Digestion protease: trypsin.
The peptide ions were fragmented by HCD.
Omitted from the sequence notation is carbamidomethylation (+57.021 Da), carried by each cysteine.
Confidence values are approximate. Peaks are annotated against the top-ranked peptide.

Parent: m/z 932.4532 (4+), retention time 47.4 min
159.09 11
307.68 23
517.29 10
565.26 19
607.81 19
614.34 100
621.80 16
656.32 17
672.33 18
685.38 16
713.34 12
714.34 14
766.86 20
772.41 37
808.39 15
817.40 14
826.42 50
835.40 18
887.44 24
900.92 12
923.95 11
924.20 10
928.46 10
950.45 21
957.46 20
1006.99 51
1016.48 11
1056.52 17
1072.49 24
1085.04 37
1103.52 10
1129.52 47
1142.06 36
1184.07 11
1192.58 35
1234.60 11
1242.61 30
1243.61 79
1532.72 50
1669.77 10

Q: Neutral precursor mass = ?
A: 3725.784 Da. Working: subtract the proton mass 1.00728 from the m/z, then multiply by 4.

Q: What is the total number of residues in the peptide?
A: Number of residues: 35.

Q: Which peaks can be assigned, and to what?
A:
517.29	y4
614.34	y5 +P
307.68	y5²⁺
685.38	y6 +A
772.41	y7 +S
887.44	y8 +D
1016.48	y9 +E
1103.52	y10 +S
1532.72	y15
766.86	y15²⁺
1669.77	y16 +H
835.40	y16²⁺
900.92	y17²⁺ +M
950.45	y18²⁺ +V
1006.99	y19²⁺ +L
1056.52	y20²⁺ +V
1085.04	y21²⁺ +G
1142.06	y22²⁺ +N
1192.58	y23²⁺ +T
656.32	b5
713.34	b6 +G
826.42	b7 +L
957.46	b8 +M
1072.49	b9 +D
1129.52	b10 +G
565.26	b10²⁺
1242.61	b11 +L
621.80	b11²⁺
672.33	b12²⁺ +T
808.39	b15²⁺ +TNG
1184.07	y23-NH3²⁺
1234.60	y24-NH3²⁺
714.34	b13-NH3²⁺
159.09	imm W

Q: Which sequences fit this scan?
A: WRTPDGLMDGLTTNGVLVMHPAGGFSEDSAPGVWR
Reliability: 99%
Competing matches: none

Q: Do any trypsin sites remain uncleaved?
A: Yes, 1; the enzyme did not cut after R2.

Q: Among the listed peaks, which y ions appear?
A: y4, y5, y6, y7, y8, y9, y10, y15, y16, y17, y18, y19, y20, y21, y22 and y23.